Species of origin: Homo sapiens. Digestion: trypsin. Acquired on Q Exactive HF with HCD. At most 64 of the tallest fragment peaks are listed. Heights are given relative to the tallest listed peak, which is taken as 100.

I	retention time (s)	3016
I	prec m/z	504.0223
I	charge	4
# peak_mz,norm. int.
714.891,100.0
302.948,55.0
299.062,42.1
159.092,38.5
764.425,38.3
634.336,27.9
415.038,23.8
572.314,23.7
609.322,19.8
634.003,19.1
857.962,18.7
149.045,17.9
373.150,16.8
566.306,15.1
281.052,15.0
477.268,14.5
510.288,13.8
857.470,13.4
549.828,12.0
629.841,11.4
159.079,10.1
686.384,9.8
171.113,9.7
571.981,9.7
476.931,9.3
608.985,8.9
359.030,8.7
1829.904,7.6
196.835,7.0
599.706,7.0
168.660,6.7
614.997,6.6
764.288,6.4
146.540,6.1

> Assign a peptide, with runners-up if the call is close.
LGEWVGLC[Carbamidomethyl]KIDREGKPR (prob. 0.99)

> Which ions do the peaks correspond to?
159.092 = immonium W | 171.113 = b2 | 373.150 = internal GEW | 476.931 = y12^3 | 477.268 = y8-NH3^2 | 549.828 = y9^2 | 571.981 = y14^3 | 614.997 = y15^3 | 629.841 = y10^2 | 634.003 = y16^3 | 634.336 = y16^3 iso1 | 686.384 = y11^2 | 714.891 = y12^2 | 764.425 = y13^2 | 857.470 = y7

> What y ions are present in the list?
y7, y9, y10, y11, y12, y13, y14, y15 and y16.

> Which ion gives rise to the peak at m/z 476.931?
Peak at m/z 476.931, assigned y12^3: the last 12 residues (GLCKIDREGKPR), charge 3+.

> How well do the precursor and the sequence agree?
theoretical_mz=504.0229; error=-1.2 ppm.